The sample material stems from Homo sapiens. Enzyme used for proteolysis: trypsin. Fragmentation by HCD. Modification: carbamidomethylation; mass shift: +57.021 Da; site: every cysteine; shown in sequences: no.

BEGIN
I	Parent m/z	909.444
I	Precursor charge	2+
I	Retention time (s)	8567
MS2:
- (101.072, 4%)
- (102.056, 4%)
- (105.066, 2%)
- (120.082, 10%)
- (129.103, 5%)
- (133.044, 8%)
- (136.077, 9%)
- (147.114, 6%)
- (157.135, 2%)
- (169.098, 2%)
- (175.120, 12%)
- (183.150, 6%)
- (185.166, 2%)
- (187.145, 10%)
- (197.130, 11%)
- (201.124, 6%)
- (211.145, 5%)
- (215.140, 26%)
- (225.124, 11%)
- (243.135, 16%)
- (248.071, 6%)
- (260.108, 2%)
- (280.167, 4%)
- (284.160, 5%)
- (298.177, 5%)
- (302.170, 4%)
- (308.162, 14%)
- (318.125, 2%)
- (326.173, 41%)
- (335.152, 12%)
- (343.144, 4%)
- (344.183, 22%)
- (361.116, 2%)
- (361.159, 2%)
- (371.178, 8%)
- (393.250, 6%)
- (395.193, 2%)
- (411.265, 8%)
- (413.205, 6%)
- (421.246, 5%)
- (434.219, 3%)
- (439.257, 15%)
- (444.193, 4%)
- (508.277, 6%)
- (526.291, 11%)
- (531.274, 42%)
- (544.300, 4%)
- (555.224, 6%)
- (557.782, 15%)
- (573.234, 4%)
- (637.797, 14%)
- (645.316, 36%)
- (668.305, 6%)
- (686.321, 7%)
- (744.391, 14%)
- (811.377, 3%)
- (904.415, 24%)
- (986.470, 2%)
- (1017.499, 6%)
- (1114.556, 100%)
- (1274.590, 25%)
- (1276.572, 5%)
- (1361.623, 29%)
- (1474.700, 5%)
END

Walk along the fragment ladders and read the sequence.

The precursor m/z of 909.444 at charge 2+ translates to a neutral mass of 1816.873 Da.

y-ion ladder, read starting at the C-terminus, from H2O plus a proton (19.018):
y1 175.120: +156.102 = R
y2 335.152: +160.032 = C(+57.02)
y3 434.219: +99.067 = V
y4 531.274: +97.055 = P
y5 645.316: +114.042 = N
y6 744.391: +99.075 = V
y7 904.415: +160.024 = C(+57.02)
y8 1017.499: +113.084 = L/I
y9 1114.556: +97.057 = P
y10 1274.590: +160.034 = C(+57.02)
y11 1361.623: +87.033 = S
y12 1474.700: +113.077 = L/I
Interval from the last y ion to the full peptide (MH+): 343.18 = an unassigned stretch

b ladder (N-terminus first), start = proton (1.007):
b2 243.135: +242.128 = a gap that may be E + L/I, or K + N (this step gives no order)
b3 344.183: +101.048 = T
b5 544.300: +200.117 = a gap that may be L/I + S, or T + V (this step gives no order)

These singly charged ions give only part of the sequence: <242.128>TLSCPLCVNPVCR. L is written for L/I.

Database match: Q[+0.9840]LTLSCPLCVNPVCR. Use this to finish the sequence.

242.128: Q[+0.9840]L, 242.127 by calculation
The whole peptide comes to 1816.863 Da, against 1816.873 measured.

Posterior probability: 99%
Fragment ions:
1114.556 → y9+
531.274 → y4+
326.173 → b3-H2O+
645.316 → y5+
1361.623 → y11+
215.140 → a2+
1274.590 → y10+
904.415 → y7+
344.183 → b3+
243.135 → b2+
557.782 → y9++
439.257 → b4-H2O+
744.391 → y6+
637.797 → y10++
175.120 → y1+
335.152 → y2+
225.124 → b2-H2O+
526.291 → b5-H2O+
197.130 → int. PV
371.178 → int. CPL
133.044 → imm. C(cam)
686.321 → b6-H2O+
1017.499 → y8+
201.124 → int. LS
248.071 → int. SC
183.150 → int. PL-CO
211.145 → int. PL
1474.700 → y12+
284.160 → int. TLS-H2O
343.144 → int. LSC-H2O
102.056 → a1+
302.170 → int. TLS
544.300 → b5+
434.219 → y3+
260.108 → int. CV
361.159 → int. LSC
318.125 → y2-NH3+